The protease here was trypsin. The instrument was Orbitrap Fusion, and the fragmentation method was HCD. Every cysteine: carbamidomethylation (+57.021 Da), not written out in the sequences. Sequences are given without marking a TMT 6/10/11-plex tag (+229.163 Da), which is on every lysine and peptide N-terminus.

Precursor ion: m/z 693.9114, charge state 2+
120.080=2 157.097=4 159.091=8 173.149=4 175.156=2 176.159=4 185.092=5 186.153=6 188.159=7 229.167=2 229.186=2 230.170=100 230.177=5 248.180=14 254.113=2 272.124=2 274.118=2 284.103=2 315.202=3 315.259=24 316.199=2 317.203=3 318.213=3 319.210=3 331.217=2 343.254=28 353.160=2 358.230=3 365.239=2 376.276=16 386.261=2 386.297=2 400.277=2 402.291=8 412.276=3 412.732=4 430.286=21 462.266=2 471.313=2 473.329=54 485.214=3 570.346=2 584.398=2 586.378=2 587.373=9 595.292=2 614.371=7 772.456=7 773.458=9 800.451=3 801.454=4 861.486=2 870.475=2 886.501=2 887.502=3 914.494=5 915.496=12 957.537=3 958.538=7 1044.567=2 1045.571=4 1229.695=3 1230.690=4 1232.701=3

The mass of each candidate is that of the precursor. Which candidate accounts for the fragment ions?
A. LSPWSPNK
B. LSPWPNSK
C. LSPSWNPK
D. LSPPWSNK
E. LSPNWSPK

LSPSWNPK (C). Count the b and y ions that match: 7 for A, 5 for B, 11 for C, 5 for D and 7 for E.

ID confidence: 99%
Matched peaks: 157.097 is internal SP-CO | 159.091 is imm W | 185.092 is internal SP | 230.170 is cleaved tag | 254.113 is internal SPS-H2O | 272.124 is internal SPS | 274.118 is internal SW | 315.259 is a1 | 343.254 is b1 | 376.276 is y1 | 402.291 is a2 | 412.276 is b2-H2O | 430.286 is b2 | 473.329 is y2 | 485.214 is internal PSWN | 570.346 is y3-NH3 | 586.378 is a4 | 587.373 is y3 | 614.371 is b4 | 772.456 is a5 | 773.458 is y4 | 800.451 is b5 | 886.501 is a6 | 914.494 is b6 | 957.537 is y6 | 1044.567 is y7